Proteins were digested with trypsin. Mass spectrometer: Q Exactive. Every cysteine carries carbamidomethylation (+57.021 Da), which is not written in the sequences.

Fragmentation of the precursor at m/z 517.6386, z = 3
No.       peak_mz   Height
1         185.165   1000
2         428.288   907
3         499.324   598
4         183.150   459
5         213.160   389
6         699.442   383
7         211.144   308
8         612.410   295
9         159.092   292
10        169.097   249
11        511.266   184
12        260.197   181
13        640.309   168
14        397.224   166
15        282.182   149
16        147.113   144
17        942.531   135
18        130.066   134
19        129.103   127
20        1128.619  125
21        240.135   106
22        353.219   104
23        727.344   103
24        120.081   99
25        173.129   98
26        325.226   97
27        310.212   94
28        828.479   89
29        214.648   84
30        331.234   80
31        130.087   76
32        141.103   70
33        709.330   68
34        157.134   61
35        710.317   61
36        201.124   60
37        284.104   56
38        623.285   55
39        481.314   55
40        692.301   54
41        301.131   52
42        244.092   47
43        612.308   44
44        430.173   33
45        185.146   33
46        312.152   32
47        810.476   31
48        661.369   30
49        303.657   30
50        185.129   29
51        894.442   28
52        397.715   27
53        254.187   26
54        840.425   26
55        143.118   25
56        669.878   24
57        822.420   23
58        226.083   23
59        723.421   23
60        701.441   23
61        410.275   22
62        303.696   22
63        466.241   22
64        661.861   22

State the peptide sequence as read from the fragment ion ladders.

The uncharged mass of the precursor at m/z 517.6386 (3+) is 1549.894 Da.

Reading from the C-terminal end, the y series starts at water plus a proton (19.018):
y1 147.113: +128.095 = K
y2 260.197: +113.084 = L/I
y3 331.234: +71.037 = A
y4 428.288: +97.054 = P
y5 499.324: +71.036 = A
y6 612.410: +113.086 = L/I
y7 699.442: +87.032 = S
y8 828.479: +129.037 = E
y9 942.531: +114.052 = N
y10 1128.619: +186.088 = W
From the last y ion up to MH+: 422.28 = an unresolved gap

b ions: N-terminus first, starting mass one proton (1.007):
b2 213.160: +212.153 = tentatively L/I + V, order unknown
b3 310.212: +97.052 = P
b 723.421: +413.209 = an unresolved gap

The complement of y 1128.619 lies 113.08 from b 310.212: L/I

Result: [gap 212.153]PLWNESLAPALK, incomplete where a mass is shown. Any L could be I.

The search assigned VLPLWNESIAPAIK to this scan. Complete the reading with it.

The gap of 212.153 is VL, calculated 212.152.
The peptide's calculated mass is 1549.887 Da.

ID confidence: 99%
Assignments: 129.103 (y1-H2O), 130.087 (y1-NH3), 141.103 (int(AP-CO)), 147.113 (y1), 157.134 (int(IA-CO)), 159.092 (immonium W), 169.097 (int(AP)), 173.129 (int(SI-CO)), 183.150 (int(LP-CO)), 185.129 (int(IA)), 185.165 (a2), 201.124 (int(SI)), 211.144 (int(LP)), 213.160 (b2), 214.648 (y4^2), 226.083 (int(NE-H2O)), 240.135 (int(APA)), 244.092 (int(NE)), 260.197 (y2), 282.182 (int(IAP)), 301.131 (int(WN)), 310.212 (b3), 331.234 (y3), 353.219 (int(IAPA)), 397.224 (int(PLW)), 410.275 (y4-H2O), 428.288 (y4), 430.173 (int(WNE)), 499.324 (y5), 511.266 (int(PLWN)), 612.410 (y6), 640.309 (int(PLWNE)), 661.369 (y12-NH3^2), 669.878 (y12^2), 699.442 (y7), 723.421 (b6), 727.344 (int(PLWNES)), 810.476 (y8-H2O), 828.479 (y8), 942.531 (y9), 1128.619 (y10)